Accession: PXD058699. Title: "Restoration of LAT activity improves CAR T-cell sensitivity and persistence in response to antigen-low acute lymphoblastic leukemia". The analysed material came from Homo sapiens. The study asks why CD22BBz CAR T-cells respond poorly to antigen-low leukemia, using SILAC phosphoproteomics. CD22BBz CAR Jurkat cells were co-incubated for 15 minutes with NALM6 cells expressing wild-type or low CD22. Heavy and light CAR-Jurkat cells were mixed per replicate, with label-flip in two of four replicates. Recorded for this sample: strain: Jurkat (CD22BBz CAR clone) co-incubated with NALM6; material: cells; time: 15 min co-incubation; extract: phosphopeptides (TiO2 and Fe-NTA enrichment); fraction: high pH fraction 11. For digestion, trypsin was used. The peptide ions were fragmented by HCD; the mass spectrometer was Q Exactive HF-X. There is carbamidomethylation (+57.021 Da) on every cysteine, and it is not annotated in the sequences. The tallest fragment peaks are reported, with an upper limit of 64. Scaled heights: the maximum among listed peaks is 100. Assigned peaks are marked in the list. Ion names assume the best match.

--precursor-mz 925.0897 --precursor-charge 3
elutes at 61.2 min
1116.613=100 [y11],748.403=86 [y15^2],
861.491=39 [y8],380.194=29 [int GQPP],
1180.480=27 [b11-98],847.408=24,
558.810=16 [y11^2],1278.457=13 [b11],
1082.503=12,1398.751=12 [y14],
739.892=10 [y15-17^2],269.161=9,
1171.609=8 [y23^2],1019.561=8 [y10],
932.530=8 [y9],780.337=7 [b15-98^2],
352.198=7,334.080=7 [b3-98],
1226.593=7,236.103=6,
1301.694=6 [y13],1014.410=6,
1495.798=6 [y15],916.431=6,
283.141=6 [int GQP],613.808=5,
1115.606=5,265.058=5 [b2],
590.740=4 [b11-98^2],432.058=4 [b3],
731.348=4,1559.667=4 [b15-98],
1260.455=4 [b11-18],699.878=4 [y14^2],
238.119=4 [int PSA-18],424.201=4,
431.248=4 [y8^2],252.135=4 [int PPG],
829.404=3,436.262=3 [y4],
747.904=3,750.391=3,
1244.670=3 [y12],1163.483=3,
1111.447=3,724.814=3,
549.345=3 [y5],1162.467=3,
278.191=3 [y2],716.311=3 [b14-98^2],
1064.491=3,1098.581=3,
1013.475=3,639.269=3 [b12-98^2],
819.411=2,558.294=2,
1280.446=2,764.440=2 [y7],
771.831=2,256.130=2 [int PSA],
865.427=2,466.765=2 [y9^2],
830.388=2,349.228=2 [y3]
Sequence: S(+79.97)PS(+79.97)PPTQHTGQPPGQPSAPSQLSAPR(+6.02)
Chance of being right: 99%
Mods: phosphorylation on S1, phosphorylation on S3 and a heavy SILAC label on R26 | Molecular formula: C105[13C]6H177N35O44P2 | Precursor mass error: +3.9 ppm | Share of listed intensity explained: 77% | Cleavages seen: 15 of 25 | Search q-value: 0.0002 | Observed mass: 2772.247 Da